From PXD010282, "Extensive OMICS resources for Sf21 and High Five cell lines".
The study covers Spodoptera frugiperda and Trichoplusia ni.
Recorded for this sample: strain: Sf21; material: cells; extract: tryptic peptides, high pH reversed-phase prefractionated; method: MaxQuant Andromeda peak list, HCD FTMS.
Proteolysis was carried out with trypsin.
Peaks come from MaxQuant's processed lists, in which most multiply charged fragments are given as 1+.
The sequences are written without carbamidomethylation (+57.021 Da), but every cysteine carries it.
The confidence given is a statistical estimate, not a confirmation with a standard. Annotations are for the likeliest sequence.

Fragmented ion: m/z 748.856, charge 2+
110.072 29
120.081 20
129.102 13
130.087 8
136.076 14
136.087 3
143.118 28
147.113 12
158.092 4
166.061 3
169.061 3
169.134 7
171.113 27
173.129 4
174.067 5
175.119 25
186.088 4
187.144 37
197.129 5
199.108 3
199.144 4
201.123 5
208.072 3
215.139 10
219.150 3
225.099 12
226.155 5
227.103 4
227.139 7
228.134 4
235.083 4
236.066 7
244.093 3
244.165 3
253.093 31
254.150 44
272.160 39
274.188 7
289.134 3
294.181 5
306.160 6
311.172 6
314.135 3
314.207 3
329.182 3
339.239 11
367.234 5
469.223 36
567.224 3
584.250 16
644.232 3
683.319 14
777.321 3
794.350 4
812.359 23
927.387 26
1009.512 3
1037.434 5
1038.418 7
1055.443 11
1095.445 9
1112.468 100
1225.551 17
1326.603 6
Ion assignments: 175.119: y1 +R, 306.160: y2 +M, 469.223: y3 +Y, 584.250: y4 +D, 683.319: y5 +V, 812.359: y6 +E, 927.387: y7 +D, 1055.443: y8 +Q, 1112.468: y9 +G, 1225.551: y10 +I, 1326.603: y11 +T, 171.113: b2 +GL, 272.160: b3 +T, 158.092: y1-NH3, 289.134: y2-NH3, 567.224: y4-NH3, 794.350: y6-H2O, 1037.434: y8-H2O, 1038.418: y8-NH3, 1095.445: y9-NH3, 254.150: b3-H2O, 367.234: b4-H2O, 143.118: a2, 244.165: a3, 186.088: int. GQ, 187.144: int. LT-CO, 197.129: int. LT-H2O, 215.139: int. LT, 244.093: int. QD, 136.076: Imm-Y
Plausible peptides:
* GLTIGQDEVDYMR | 99%
Modifications: none
Calculated monoisotopic mass: 1495.6977 Da
Matched intensity: 69%
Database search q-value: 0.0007
Observed mass: 1495.697 Da
Cleavage: one end was not made by the enzyme